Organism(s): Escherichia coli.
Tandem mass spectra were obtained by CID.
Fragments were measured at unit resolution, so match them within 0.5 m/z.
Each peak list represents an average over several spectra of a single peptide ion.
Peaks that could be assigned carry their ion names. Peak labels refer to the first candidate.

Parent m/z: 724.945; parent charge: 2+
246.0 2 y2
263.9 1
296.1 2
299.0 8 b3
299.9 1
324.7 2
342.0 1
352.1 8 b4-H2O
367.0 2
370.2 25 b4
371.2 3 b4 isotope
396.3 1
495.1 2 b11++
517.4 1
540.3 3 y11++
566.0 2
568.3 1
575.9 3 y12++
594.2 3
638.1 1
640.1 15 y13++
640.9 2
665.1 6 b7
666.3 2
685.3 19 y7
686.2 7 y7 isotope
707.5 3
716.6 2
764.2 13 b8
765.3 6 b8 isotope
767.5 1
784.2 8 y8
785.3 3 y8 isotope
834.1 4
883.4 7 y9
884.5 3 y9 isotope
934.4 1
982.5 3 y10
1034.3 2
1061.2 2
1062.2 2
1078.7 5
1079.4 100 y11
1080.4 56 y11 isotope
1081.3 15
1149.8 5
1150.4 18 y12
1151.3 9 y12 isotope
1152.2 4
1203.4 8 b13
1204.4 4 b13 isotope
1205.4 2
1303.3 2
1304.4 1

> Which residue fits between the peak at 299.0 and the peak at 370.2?
The observed gap, 71.2, agrees with the residue mass of alanine (A), 71.0.

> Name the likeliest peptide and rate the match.
VAKAPVVVPAGVDVK - firm, 99%

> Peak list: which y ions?
y2, y7, y8, y9, y10, y11, y12 and y13.

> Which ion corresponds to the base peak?
You are looking at y11 at m/z 1079.4, which corresponds to the last 11 residues (PVVVPAGVDVK), charge 1+.